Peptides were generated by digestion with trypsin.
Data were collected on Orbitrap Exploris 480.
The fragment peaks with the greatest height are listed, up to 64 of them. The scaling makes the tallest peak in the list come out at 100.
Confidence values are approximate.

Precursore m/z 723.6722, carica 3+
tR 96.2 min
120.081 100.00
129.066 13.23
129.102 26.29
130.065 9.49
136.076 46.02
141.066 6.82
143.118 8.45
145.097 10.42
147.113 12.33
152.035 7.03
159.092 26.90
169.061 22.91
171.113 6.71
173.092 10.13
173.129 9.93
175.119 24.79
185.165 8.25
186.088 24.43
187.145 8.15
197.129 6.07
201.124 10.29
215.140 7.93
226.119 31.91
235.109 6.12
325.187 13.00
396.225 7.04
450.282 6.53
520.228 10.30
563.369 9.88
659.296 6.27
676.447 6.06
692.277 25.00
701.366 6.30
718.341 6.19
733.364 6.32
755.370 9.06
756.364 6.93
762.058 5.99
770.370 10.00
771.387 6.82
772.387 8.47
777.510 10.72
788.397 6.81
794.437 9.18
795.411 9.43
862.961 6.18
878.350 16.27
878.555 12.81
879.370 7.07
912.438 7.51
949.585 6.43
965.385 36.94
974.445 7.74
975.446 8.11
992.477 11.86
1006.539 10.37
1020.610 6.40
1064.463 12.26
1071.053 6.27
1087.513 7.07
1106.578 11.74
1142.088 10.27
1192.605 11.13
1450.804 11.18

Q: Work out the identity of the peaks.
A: 175.119 is y1, 520.228 is y4, 692.277 is y6, 878.350 is y7, 965.385 is y8, 1064.463 is y9, 659.296 is b6, 772.387 is b7, 992.477 is b9, 755.370 is b7-NH3, 974.445 is b9-H2O, 975.446 is b9-NH3, 136.076 is imm(Y), 159.092 is imm(W)

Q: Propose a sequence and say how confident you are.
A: QNSTDIIYGLVSWGDQC[+57.0215]GR, very high, 99%

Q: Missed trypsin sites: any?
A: There are none.